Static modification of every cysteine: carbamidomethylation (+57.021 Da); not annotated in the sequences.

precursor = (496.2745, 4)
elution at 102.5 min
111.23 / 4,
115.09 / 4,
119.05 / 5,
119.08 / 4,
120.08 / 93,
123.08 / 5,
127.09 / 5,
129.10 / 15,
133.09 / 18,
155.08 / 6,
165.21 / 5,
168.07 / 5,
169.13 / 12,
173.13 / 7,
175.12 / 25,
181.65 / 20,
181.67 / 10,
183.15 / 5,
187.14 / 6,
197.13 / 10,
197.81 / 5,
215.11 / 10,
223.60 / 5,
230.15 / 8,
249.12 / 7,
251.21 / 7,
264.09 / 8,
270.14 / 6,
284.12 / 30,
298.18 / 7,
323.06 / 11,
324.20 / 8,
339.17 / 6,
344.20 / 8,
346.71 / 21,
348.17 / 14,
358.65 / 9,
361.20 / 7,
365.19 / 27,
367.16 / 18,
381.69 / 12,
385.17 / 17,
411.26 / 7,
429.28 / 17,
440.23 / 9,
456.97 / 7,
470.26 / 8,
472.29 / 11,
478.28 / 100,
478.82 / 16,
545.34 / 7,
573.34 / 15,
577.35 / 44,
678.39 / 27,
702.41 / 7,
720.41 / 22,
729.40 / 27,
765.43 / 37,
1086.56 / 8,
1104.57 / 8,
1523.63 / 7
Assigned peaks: y1 +R = 175.12 | y2 +W[+3.9949] = 365.19 | y3 +I = 478.28 | y4 +V = 577.35 | y5 +T = 678.39 | y6 +S = 765.43 | b2 +FT = 249.12 | b5 +KPV = 573.34 | b6 +F = 720.41 | b10 = 1104.57 | y2-NH3 = 348.17 | b6-H2O = 702.41 | b10-H2O = 1086.56 | a5 = 545.34 | int(PG-CO) = 127.09 | int(PG) = 155.08 | int(PV-CO) = 169.13 | int(PV) = 197.13 | int(TK) = 230.15 | int(PGE) = 284.12 | int(PVF) = 344.20 | int(PGET) = 385.17 | int(KPVF) = 472.29 | imm. F = 120.08
Interpretation: FTKPVFPGETLSTVIW[+3.9949]R (90%)
Mods: oxidation to kynurenine on W16; Molecular formula: C94H144N22O25; Calculated mass: 1981.0673 Da; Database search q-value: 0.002; Protein: 3-hydroxyacyl-thioester dehydratase Y (htdY, I6YBZ8); Position in protein: 240-256; Organism: Mycobacterium tuberculosis; Observed mass: 1981.069 Da

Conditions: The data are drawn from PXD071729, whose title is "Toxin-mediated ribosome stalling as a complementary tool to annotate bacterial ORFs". The specimen is from Mycobacterium tuberculosis H37Rv. The sample was digested using trypsin. Data were collected on Orbitrap Eclipse.